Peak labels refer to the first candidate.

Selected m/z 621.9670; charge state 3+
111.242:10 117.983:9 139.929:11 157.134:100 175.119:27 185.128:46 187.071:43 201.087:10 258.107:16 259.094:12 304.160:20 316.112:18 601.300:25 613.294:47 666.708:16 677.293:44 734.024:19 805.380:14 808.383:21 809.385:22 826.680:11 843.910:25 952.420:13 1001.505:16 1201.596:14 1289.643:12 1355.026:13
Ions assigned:
157.134	a2
175.119	y1
185.128	b2
187.071	internal GE
201.087	internal AE
258.107	internal AGE
259.094	internal EE
304.160	y2
316.112	internal GEE
613.294	y5-CH4SO
677.293	y5
805.380	y6
952.420	y7
1001.505	y8-CH4SO
Best hit: IAGEEVAELM[Oxidation]KPM[Oxidation]EER
Confidence in the match: 90%
Alternatives: -
Chemical formula: C77H130N20O29S2; Calculated mass: 1862.8754 Da; Bond coverage: 6 of 15; Protein match: DUF302 domain-containing protein (PFDSM3638_03605, A0A5C0XP16); Protein's organism: Pyrococcus furiosus; Order not shown by the fragments: I1-A2, G3-L9, P12-E14

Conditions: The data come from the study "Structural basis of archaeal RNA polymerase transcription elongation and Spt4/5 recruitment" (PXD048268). The biological material was derived from Pyrococcus furiosus. Sample conditions: strain: HisOnly; material: His-tag affinity eluate from cell lysate; genotype: plasmid expressing 6xHis-tag only; treatment: pulldown bait: His-tag only (control); time: 12 hours growth; medium: half-strength SME with yeast extract, peptone, pyruvate; setting: 95 °C, anaerobic. The protease used was trypsin. The mass spectrometer was Q Exactive HF.